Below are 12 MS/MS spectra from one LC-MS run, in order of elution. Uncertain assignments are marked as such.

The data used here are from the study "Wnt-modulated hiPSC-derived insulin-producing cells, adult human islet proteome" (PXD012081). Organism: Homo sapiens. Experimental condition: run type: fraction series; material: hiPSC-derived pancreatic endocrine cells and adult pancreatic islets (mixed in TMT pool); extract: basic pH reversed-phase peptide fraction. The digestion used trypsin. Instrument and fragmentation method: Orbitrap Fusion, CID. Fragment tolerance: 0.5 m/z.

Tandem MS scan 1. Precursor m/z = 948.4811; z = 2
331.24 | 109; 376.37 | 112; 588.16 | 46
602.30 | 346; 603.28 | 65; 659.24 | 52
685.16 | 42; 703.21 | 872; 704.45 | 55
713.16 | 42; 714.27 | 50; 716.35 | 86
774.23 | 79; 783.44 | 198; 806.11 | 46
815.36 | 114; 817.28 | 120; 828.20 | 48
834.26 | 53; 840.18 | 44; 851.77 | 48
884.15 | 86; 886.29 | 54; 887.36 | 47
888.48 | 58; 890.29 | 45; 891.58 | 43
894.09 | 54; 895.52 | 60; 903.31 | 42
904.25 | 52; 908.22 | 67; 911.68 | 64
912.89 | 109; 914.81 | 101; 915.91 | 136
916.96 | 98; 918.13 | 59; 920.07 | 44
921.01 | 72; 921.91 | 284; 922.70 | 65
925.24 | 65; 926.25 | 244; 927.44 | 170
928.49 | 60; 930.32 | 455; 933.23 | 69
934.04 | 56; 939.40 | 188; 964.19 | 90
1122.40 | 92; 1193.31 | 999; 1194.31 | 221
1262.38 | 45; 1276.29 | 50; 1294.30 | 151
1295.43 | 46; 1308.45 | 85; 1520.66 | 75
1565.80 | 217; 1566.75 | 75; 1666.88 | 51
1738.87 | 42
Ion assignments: 331.24 (b1); 376.37 (y1); 588.16 (b3); 602.30 (y3); 603.28 (y3 M+1); 685.16 (b4-18); 703.21 (b4); 713.16 (y4-17); 774.23 (b5); 783.44 (y12^2); 817.28 (y5); 904.25 (a7); 939.40 (prec-18^2); 964.19 (y6); 1122.40 (y8); 1193.31 (y9); 1194.31 (y9 M+1); 1276.29 (b10-18); 1294.30 (b10); 1295.43 (b10 M+1); 1308.45 (y10); 1520.66 (b12); 1565.80 (y12); 1566.75 (y12 M+1)
Putative peptide: (tmt)-TPC(cam)N(deam)AGTFSQPEK(tmt), near certain, 99%
Modifications: a TMT 6/10/11-plex tag on the N-terminus, carbamidomethylation on C3, deamidation on N4 and a TMT 6/10/11-plex tag on K13
Theoretical neutral mass: 1894.9501 Da
Mass error: -1.3 ppm
Protein: Mitotic checkpoint protein BUB3 (BUB3, O43684)
Precursor neutral mass: 1894.948 Da

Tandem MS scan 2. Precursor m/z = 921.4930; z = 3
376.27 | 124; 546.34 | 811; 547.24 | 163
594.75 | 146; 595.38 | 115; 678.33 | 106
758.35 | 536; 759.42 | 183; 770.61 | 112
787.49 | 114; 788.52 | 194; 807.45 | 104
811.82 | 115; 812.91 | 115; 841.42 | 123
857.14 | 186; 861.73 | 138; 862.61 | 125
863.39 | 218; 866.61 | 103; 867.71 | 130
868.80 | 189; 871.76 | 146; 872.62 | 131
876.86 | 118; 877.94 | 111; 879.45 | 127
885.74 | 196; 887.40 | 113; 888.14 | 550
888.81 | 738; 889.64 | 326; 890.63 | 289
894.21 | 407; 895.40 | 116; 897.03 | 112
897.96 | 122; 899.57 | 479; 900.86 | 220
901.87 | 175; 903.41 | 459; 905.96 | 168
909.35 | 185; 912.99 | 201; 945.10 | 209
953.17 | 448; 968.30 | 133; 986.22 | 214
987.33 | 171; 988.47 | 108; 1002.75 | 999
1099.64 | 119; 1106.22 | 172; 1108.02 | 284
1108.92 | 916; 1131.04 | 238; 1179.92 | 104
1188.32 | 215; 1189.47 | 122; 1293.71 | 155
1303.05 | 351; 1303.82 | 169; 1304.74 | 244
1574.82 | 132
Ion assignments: 376.27 (y1); 546.34 (y3); 547.24 (y3 M+1); 594.75 (y9^2 or b6^2); 758.35 (y5); 759.42 (y5 M+1); 787.49 (b9^2 or y12^2); 857.14 (y6); 888.81 (b11^2); 953.17 (b12^2); 968.30 (y7-18); 986.22 (y7); 987.33 (y7 M+1); 1002.75 (b13^2); 1108.92 (b15^2); 1131.04 (y16^2)
Putative peptide: (tmt)-RDC(cam)AVK(tmt)PC(cam)QSDEVPDGIK(tmt) with an M+1 precursor, very likely, 90%
Modifications: a TMT 6/10/11-plex tag on the N-terminus, carbamidomethylation on C3, a TMT 6/10/11-plex tag on K6, carbamidomethylation on C8 and a TMT 6/10/11-plex tag on K18
Theoretical neutral mass: 2760.4507 Da
Protein: ERO1-like protein alpha (ERO1A, Q96HE7)
Precursor neutral mass: 2761.457 Da (M+1 peak)

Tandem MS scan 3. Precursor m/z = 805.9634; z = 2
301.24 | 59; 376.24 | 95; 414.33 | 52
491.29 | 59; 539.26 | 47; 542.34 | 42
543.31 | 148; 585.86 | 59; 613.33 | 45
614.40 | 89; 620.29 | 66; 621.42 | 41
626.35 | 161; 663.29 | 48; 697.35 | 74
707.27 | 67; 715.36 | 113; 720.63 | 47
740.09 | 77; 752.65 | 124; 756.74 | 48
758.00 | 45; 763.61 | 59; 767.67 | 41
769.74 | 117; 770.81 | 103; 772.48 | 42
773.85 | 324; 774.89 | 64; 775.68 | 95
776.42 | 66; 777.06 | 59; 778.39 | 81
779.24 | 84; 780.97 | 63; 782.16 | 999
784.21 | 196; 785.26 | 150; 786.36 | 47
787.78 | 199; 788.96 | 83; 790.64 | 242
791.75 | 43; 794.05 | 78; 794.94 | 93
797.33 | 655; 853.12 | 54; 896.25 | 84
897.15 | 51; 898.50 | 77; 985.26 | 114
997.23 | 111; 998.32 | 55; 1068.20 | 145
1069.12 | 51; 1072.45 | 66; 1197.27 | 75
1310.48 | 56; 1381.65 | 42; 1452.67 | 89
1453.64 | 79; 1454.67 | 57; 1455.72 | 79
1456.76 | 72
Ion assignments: 301.24 (b1); 376.24 (y1); 414.33 (b2); 539.26 (y2); 543.31 (b3); 614.40 (b4); 626.35 (y3); 697.35 (b5-18); 715.36 (b5); 779.24 (y5-18); 797.33 (y5); 896.25 (y6); 897.15 (y6 M+1); 985.26 (b8); 997.23 (y7); 998.32 (y7 M+1); 1072.45 (b9)
Putative peptide: (tmt)-ALQ(deam)ATVGNSYK(tmt), near certain, 98%
Modifications: a TMT 6/10/11-plex tag on the N-terminus, deamidation on Q3 and a TMT 6/10/11-plex tag on K11
Theoretical neutral mass: 1609.9081 Da
Mass error: +2.6 ppm
Protein: Lysosome-associated membrane glycoprotein 1 (LAMP1, P11279)
Precursor neutral mass: 1609.912 Da

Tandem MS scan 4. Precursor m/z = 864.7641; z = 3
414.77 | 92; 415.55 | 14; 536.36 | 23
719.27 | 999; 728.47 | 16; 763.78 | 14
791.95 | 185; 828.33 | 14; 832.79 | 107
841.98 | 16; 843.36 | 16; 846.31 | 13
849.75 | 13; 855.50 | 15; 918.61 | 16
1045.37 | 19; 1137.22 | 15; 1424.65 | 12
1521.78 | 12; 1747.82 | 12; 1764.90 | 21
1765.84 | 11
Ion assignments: 414.77 (b5^2); 536.36 (b7^2); 719.27 (b11-18^2); 1521.78 (y14); 1764.90 (y16); 1765.84 (y16 M+1)
Putative peptide: (tmt)-MVRPN(deam)QDGTLIASC(cam)SNDQTVR, toss-up, 40%; else none of these, toss-up, 60%
Precursor neutral mass: 2591.270 Da

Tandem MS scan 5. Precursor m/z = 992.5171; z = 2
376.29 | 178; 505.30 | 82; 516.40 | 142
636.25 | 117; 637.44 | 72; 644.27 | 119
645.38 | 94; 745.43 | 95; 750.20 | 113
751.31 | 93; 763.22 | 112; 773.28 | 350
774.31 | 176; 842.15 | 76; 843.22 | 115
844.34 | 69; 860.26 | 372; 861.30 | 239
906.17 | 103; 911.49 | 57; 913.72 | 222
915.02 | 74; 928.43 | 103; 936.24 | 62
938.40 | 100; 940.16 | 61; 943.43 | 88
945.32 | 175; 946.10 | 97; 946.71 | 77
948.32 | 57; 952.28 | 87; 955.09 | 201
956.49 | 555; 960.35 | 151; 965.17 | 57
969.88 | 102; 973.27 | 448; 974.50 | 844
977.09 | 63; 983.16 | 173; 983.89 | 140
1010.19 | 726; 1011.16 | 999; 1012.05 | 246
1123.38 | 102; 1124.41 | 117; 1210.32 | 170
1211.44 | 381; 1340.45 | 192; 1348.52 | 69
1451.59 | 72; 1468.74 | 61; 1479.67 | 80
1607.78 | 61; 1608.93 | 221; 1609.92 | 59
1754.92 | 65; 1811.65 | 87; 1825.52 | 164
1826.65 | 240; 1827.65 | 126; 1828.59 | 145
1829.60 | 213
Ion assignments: 376.29 (y1); 505.30 (y2); 636.25 (y3); 644.27 (b4); 745.43 (a5); 773.28 (b5); 774.31 (b5 M+1); 842.15 (b6-18); 843.22 (b6-17); 844.34 (b6-17 M+1); 860.26 (b6); 861.30 (b6 M+1); 956.49 (b7-17); 973.27 (b7); 983.16 (prec-18^2); 1011.16 (y6); 1012.05 (y6 M+1); 1124.41 (y7); 1211.44 (y8); 1340.45 (y9); 1348.52 (b10); 1468.74 (y10); 1479.67 (b11)
Putative peptide: (tmt)-SAQQESLPYN(deam)MEK(tmt), toss-up, 60%; else (tmt)-SAQQ(deam)ESLPYNMEK(tmt), long shot, 15%; else (tmt)-SAQQESLPYNMEK(tmt) with an M+1 precursor, long shot, 15%
Deamidation and a 13C precursor both add about 1 Da.
Protein: Transport and Golgi organization protein 1 homolog (MIA3, Q5JRA6)
Precursor neutral mass: 1983.020 Da

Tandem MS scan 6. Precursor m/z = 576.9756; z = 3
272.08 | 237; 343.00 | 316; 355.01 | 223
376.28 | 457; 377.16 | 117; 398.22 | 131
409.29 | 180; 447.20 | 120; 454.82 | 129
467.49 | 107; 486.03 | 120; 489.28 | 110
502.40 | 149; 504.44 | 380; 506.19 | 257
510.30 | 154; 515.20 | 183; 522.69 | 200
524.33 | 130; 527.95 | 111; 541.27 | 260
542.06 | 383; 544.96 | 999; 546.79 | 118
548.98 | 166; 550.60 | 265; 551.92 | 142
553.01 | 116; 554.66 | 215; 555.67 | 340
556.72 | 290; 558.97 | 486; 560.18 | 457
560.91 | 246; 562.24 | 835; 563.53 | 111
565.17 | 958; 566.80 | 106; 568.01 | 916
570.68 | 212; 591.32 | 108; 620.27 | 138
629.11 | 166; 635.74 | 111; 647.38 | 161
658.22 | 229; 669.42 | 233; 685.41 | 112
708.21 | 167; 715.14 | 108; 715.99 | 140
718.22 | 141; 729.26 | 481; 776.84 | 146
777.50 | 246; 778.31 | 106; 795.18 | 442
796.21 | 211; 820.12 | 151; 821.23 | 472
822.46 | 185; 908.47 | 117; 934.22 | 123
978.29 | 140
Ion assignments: 272.08 (y2); 398.22 (y7^2); 454.82 (y8^2); 544.96 (b3); 658.22 (b4); 708.21 (y6); 729.26 (b11^2); 795.18 (y7); 796.21 (y7 M+1); 821.23 (b5); 908.47 (y8); 934.22 (b6)
Putative peptide: (tmt)-Q(deam)ADLYISEGLHPR, very likely, 95%
Modifications: a TMT 6/10/11-plex tag on the N-terminus and deamidation on Q1
Theoretical neutral mass: 1727.9045 Da
Mass error: +0.2 ppm
Precursor neutral mass: 1727.905 Da

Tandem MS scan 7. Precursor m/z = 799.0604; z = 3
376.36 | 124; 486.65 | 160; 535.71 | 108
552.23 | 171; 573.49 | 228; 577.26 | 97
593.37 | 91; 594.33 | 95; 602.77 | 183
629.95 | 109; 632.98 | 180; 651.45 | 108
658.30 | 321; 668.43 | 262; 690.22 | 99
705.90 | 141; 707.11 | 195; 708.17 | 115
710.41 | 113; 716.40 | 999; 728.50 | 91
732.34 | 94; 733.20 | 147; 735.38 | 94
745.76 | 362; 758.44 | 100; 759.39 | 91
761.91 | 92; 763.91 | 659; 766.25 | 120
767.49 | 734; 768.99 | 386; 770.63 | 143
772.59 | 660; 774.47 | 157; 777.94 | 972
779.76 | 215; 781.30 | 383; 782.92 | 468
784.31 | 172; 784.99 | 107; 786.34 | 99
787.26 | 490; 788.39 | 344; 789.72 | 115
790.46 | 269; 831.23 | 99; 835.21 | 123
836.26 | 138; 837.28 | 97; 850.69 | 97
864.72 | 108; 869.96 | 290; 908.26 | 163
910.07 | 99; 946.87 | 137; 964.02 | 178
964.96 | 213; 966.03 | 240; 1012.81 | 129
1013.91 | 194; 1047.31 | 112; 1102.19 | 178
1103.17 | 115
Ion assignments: 552.23 (b9^2); 577.26 (y4); 602.77 (b10^2); 716.40 (b12^2); 781.30 (b13^2); 835.21 (y6); 910.07 (b15^2 or y16-18^2); 1047.31 (b17^2)
Putative peptide: (tmt)-Q(deam)LSSSVTGLTNIEEENC(cam)QR, long shot, 20%; else (tmt)-QLSSSVTGLTN(deam)IEEENC(cam)QR, long shot, 15%; else none of these, likely, 65%
The peaks do not settle the modification site.
Precursor neutral mass: 2394.159 Da

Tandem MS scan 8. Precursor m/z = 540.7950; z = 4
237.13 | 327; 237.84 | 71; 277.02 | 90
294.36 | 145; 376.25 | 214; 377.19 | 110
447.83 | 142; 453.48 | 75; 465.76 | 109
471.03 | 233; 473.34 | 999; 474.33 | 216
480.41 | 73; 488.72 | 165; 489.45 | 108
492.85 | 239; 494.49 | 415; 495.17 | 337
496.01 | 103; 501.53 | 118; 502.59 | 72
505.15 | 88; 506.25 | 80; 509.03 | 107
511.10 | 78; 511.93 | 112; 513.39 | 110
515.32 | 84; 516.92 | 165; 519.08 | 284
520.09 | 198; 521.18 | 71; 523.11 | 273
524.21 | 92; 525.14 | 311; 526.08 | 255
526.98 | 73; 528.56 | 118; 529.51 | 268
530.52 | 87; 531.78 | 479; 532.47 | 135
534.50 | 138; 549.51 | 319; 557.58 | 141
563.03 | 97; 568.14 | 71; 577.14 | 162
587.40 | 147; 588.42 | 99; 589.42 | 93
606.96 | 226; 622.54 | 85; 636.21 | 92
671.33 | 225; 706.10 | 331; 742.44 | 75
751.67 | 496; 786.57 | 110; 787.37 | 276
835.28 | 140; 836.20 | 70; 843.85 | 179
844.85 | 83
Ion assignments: 237.13 (y2^2); 294.36 (y3^2); 376.25 (y1); 473.34 (y2); 474.33 (y2 M+1); 492.85 (b7^2); 531.78 (y7^2); 549.51 (b8^2); 587.40 (y3); 606.96 (b9^2); 671.33 (b4 or b10^2); 742.44 (b11-18^2); 751.67 (b11^2); 843.85 (b13^2)
Putative peptide: (tmt)-DGRLEALLDEC(cam)ANPK(tmt) with an M+1 precursor, near certain, 99%
Modifications: a TMT 6/10/11-plex tag on the N-terminus, carbamidomethylation on C11 and a TMT 6/10/11-plex tag on K15
Theoretical neutral mass: 2158.1458 Da
Protein: Divergent protein kinase domain 2A (DIPK2A, Q8NDZ4)
Precursor neutral mass: 2159.151 Da (M+1 peak)

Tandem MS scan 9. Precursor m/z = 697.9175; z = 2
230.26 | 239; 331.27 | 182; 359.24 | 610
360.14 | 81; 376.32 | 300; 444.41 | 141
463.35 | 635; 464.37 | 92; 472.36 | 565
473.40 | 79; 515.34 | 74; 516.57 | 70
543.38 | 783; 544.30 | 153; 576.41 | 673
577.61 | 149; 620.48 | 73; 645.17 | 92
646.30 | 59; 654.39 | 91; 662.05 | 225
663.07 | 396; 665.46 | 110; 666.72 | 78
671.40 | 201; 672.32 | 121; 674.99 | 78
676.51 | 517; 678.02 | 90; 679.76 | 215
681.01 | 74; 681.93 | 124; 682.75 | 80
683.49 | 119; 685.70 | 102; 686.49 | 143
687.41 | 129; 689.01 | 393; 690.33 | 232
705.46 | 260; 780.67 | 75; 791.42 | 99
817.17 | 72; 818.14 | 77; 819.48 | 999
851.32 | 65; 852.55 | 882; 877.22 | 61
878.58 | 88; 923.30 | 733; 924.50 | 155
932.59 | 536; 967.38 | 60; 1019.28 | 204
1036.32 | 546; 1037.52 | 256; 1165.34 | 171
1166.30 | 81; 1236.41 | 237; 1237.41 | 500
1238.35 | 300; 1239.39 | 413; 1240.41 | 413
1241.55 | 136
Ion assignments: 331.27 (a1); 359.24 (b1); 360.14 (b1 M+1); 376.32 (y1); 444.41 (a2); 463.35 (y2); 464.37 (y2 M+1); 472.36 (b2); 473.40 (b2 M+1); 515.34 (a3); 543.38 (b3); 544.30 (b3 M+1); 576.41 (y3); 577.61 (y3 M+1); 689.01 (prec-18^2); 690.33 (b4); 705.46 (y4); 819.48 (b5); 852.55 (y5); 932.59 (b6)
Putative peptide: (tmt)-ELAFQ(deam)ISK(tmt), near certain, 99%
Modifications: a TMT 6/10/11-plex tag on the N-terminus, deamidation on Q5 and a TMT 6/10/11-plex tag on K8
Theoretical neutral mass: 1393.8223 Da
Mass error: -1.3 ppm
Precursor neutral mass: 1393.820 Da

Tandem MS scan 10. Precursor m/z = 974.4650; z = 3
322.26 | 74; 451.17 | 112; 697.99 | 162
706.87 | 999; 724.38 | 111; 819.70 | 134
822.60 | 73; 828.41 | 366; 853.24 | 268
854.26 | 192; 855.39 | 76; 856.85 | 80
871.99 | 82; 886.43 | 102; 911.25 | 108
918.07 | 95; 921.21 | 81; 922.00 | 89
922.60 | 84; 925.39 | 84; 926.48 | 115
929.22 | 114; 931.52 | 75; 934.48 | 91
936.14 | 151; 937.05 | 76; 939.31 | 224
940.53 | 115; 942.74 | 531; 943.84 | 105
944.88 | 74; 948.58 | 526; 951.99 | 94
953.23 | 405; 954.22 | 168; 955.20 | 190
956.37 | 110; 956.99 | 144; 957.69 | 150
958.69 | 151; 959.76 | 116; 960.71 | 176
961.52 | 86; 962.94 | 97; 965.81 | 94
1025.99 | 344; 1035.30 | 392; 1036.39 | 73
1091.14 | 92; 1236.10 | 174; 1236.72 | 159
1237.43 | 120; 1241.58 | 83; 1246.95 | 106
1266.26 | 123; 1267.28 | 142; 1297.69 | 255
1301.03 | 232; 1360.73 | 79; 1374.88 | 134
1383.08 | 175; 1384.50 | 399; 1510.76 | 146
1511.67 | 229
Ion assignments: 322.26 (y2); 451.17 (y3); 724.38 (b4); 828.41 (y12^2); 926.48 (b16-18^2); 1025.99 (y17-18^2); 1035.30 (y17^2); 1236.10 (b19^2); 1246.95 (y20^2); 1301.03 (b20^2); 1510.76 (b12)
Putative peptide: (tmt)-VTFFEPGSGDEN(deam)GTSNK(tmt)EDEFR, toss-up, 55%; else (tmt)-VTFFEPGSGDENGTSN(deam)K(tmt)EDEFR, long shot, 10%; else none of these, long shot, 35%
The peaks do not settle the modification site.
Precursor neutral mass: 2920.373 Da

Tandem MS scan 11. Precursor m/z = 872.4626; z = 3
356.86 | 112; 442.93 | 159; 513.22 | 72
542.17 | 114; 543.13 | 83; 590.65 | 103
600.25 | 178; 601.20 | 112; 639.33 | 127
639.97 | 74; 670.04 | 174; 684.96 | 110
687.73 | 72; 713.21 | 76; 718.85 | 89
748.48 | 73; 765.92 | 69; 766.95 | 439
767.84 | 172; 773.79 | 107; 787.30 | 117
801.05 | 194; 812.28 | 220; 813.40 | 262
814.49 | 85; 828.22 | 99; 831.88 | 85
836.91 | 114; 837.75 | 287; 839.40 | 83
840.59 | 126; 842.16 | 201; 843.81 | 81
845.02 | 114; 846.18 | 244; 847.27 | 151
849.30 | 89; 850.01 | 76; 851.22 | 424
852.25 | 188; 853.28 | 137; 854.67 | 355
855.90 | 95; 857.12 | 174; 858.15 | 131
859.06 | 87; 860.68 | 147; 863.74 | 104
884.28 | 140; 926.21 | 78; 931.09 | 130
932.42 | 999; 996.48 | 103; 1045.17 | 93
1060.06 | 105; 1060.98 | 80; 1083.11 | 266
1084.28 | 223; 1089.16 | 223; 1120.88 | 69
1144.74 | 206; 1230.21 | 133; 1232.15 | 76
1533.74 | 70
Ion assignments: 356.86 (b5^2); 542.17 (b8^2); 590.65 (b9^2); 639.33 (b10^2); 670.04 (y9^2); 687.73 (b11^2); 718.85 (y10^2); 766.95 (y11^2); 787.30 (y4); 801.05 (b13^2); 831.88 (y12^2); 884.28 (y5); 926.21 (a7); 1120.88 (b18^2)
Putative peptide: (tmt)-GGRPN(deam)EIEPPPPEMPPWQK(tmt), likely, 80%; else (tmt)-GGR(cit)PNEIEPPPPEMPPWQK(tmt), long shot, 5%; else none of these, long shot, 15%
The peaks do not settle the modification site.
Precursor neutral mass: 2614.366 Da

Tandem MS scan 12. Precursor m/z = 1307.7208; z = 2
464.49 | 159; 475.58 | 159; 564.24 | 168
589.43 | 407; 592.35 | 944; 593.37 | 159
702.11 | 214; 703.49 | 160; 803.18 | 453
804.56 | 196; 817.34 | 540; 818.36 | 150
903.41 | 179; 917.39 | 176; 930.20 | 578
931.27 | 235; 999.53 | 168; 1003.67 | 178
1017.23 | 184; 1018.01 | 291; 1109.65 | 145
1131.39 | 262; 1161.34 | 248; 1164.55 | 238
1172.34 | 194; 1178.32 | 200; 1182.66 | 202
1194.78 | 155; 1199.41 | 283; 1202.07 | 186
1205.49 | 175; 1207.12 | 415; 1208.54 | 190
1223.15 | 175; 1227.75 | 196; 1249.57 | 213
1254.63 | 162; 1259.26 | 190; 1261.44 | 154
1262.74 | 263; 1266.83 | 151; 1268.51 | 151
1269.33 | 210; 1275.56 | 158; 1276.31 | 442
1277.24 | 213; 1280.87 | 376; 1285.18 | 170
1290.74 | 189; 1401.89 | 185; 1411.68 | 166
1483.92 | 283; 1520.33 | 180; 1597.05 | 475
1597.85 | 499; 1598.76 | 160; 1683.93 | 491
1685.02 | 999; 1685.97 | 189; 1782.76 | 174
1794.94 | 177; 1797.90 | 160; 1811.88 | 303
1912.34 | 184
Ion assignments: 464.49 (b2); 475.58 (y2); 564.24 (a3); 589.43 (y3); 592.35 (b3); 593.37 (b3 M+1); 817.34 (b5); 818.36 (b5 M+1); 999.53 (b7-18); 1205.49 (b9); 1597.05 (y12); 1683.93 (y13)
Putative peptide: (tmt)-AYQPQISSTNYNTLTLNVK(tmt) with an M+1 precursor, very likely, 85%; else (tmt)-AYQPQISSTN(deam)YNTLTLNVK(tmt), long shot, 10%
Deamidation and a 13C precursor both add about 1 Da.
Modifications: a TMT 6/10/11-plex tag on the N-terminus and a TMT 6/10/11-plex tag on K19
Theoretical neutral mass: 2612.4216 Da
Protein: Laminin subunit alpha-1 (LAMA1, P25391)
Precursor neutral mass: 2613.427 Da (M+1 peak)